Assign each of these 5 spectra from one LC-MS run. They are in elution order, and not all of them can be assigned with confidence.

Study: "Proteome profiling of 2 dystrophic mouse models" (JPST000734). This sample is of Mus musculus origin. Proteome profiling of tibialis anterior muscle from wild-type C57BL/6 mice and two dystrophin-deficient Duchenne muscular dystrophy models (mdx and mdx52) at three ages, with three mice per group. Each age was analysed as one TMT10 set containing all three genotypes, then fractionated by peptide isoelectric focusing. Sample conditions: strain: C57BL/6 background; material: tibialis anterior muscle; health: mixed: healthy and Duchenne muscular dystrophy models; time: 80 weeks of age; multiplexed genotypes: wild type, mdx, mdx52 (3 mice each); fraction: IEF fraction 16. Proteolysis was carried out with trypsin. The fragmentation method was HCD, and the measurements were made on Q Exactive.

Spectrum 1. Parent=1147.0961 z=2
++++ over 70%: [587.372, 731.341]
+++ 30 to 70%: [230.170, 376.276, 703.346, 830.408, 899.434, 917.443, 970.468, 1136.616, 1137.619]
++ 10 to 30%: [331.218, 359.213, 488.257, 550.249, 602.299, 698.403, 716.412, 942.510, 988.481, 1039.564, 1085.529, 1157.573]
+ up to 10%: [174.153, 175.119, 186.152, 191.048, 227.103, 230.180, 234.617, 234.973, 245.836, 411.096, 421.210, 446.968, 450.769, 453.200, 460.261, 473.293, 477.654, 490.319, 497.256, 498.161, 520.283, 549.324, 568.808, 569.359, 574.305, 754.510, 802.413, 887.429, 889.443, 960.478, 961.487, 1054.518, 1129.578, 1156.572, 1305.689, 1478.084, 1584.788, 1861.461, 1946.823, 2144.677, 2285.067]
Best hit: [TMT6plex]-EENEVSAPAPPPEEPNK[TMT6plex] isolated at M+1
Confidence: high, 99%
Lower-ranked matches: none found
Labelled peaks:
376.276 → y1+
490.319 → y2+
587.372 → y3+
716.412 → y4+
942.510 → y6+
1039.564 → y7+
1136.616 → y8+
568.808 → y8++
359.213 → b1+
488.257 → b2+
602.299 → b3+
731.341 → b4+
830.408 → b5+
917.443 → b6+
988.481 → b7+
1085.529 → b8+
1156.572 → b9+
473.293 → y2-NH3+
569.359 → y3-H2O+
698.403 → y4-H2O+
899.434 → b6-H2O+
970.468 → b7-H2O+
331.218 → a1+
460.261 → a2+
574.305 → a3+
703.346 → a4+
802.413 → a5+
889.443 → a6+
960.478 → a7+
227.103 → PE internal
421.210 → PPPE internal
453.200 → PPEE internal
550.249 → PPPEE internal
230.170 → cleaved tag
961.487 → a7+ isotope
1137.619 → y8+ isotope
1157.573 → b9+ isotope

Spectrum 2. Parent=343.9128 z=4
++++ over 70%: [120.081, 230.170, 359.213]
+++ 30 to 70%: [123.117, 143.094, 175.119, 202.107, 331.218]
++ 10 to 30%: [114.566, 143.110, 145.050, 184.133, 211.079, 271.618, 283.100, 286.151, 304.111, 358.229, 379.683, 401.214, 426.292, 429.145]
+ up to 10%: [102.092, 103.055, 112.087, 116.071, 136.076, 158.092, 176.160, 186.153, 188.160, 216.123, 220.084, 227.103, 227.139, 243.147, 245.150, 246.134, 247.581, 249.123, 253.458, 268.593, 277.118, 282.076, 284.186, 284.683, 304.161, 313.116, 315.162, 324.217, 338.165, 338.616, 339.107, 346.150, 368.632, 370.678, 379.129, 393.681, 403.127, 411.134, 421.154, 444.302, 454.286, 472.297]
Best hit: [TMT6plex]-ELFEADPER with a calcium ion in place of two protons (+37.947 Da) (unlocalised)
Confidence: fairly high, 90%
Lower-ranked matches: none found
Labelled peaks:
175.119 → y1+
304.161 → y2+
401.214 → y3+
313.116 → y5++
359.213 → b1+
472.297 → b2+
158.092 → y1-NH3+
286.151 → y2-H2O+
268.593 → y4-H2O++
304.111 → y5-H2O++
368.632 → y6-H2O++
454.286 → b2-H2O+
331.218 → a1+
444.302 → a2+
112.087 → imm. R-NH3
120.081 → imm. F
230.170 → cleaved tag

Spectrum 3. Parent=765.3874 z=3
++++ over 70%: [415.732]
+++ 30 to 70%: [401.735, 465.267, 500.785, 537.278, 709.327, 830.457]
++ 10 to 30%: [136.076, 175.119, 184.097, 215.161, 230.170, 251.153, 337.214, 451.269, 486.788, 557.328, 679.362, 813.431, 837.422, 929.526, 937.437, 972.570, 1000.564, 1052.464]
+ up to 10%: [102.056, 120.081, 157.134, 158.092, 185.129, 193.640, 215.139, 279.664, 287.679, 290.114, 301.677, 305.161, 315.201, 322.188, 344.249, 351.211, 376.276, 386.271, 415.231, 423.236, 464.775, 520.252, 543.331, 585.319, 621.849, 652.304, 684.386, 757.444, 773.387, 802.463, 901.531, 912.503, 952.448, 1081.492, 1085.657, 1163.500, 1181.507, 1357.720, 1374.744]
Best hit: [TMT6plex]-RDTVEVALEDK[Succinyl]GDNTFR
Confidence: fairly high, 90%
Lower-ranked matches: none found
Labelled peaks:
175.119 → y1+
322.188 → y2+
423.236 → y3+
537.278 → y4+
652.304 → y5+
709.327 → y6+
937.437 → y7+
1052.464 → y8+
1181.507 → y9+
386.271 → b1+
193.640 → b1++
251.153 → b2++
301.677 → b3++
351.211 → b4++
830.457 → b5+
415.732 → b5++
929.526 → b6+
465.267 → b6++
1000.564 → b7+
500.785 → b7++
557.328 → b8++
621.849 → b9++
1357.720 → b10+
679.362 → b10++
158.092 → y1-NH3+
305.161 → y2-NH3+
520.252 → y4-NH3+
1163.500 → y9-H2O+
585.319 → b3-NH3+
684.386 → b4-NH3+
813.431 → b5-NH3+
912.503 → b6-NH3+
802.463 → a5+
901.531 → a6+
972.570 → a7+
157.134 → AL-CO internal
185.129 → AL internal
102.056 → imm. E
120.081 → imm. F
230.170 → cleaved tag

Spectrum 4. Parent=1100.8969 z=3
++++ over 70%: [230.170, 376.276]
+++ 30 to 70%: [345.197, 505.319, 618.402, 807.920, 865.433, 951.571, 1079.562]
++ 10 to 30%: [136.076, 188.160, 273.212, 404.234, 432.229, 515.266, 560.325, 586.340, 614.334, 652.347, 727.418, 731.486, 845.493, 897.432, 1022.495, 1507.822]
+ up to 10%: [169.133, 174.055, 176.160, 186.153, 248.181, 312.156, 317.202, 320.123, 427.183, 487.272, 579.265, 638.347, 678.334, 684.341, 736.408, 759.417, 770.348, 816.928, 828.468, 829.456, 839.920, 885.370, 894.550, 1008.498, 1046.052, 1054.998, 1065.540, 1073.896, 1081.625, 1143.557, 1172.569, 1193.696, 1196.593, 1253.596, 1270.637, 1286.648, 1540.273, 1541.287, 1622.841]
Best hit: [TMT6plex]-DSM[Oxidation]VLTW[Dioxidation]TRPVDDGGAEIEGYILEK[TMT6plex]
Confidence: medium, 80%
Lower-ranked matches: other - very low, 20%
Labelled peaks:
376.276 → y1+
505.319 → y2+
618.402 → y3+
731.486 → y4+
894.550 → y5+
951.571 → y6+
1193.696 → y8+
1507.822 → y12+
1622.841 → y13+
345.197 → b1+
432.229 → b2+
579.265 → b3+
678.334 → b4+
684.341 → b9++
839.920 → b12++
897.432 → b13++
1196.593 → y19-NH3++
515.266 → b3-CH4SO+
614.334 → b4-CH4SO+
727.418 → b5-CH4SO+
828.468 → b6-CH4SO+
317.202 → a1+
404.234 → a2+
1079.562 → parent-CH4SO+++
312.156 → PVD internal
320.123 → TW[Dioxidation] internal
427.183 → PVDD internal
136.076 → imm. Y
230.170 → cleaved tag

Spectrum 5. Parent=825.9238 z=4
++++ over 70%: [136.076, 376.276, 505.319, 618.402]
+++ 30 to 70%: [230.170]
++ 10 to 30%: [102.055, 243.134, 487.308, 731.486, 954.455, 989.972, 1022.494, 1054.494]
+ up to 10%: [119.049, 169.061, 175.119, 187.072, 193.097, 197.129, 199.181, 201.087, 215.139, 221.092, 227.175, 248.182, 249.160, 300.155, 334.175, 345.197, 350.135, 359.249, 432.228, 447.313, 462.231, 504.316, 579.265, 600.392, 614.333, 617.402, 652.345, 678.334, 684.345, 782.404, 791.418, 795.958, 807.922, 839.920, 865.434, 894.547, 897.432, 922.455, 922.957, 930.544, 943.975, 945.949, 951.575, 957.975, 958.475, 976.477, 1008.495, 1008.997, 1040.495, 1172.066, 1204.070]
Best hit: [TMT6plex]-DSM[Oxidation]VLTW[Dioxidation]TRPVDDGGAEIEGYILEK[TMT6plex]
Confidence: fairly high, 85%
Lower-ranked matches: other - very low, 15%
Labelled peaks:
376.276 → y1+
505.319 → y2+
618.402 → y3+
731.486 → y4+
894.547 → y5+
951.575 → y6+
345.197 → b1+
432.228 → b2+
579.265 → b3+
678.334 → b4+
791.418 → b5+
684.345 → b9++
782.404 → b11++
839.920 → b12++
897.432 → b13++
954.455 → b15++
989.972 → b16++
1054.494 → b17++
1204.070 → b20++
359.249 → y1-NH3+
487.308 → y2-H2O+
600.392 → y3-H2O+
614.333 → b4-CH4SO+
945.949 → b15-NH3++
169.061 → EG-H2O internal
187.072 → EG internal
193.097 → GY-CO internal
197.129 → PV internal
199.181 → IL-CO internal
201.087 → AE internal
215.139 → LT internal
221.092 → GY internal
227.175 → IL internal
243.134 → EI internal
300.155 → IEG internal
334.175 → GYI internal
350.135 → EGY internal
102.055 → imm. E
136.076 → imm. Y
230.170 → cleaved tag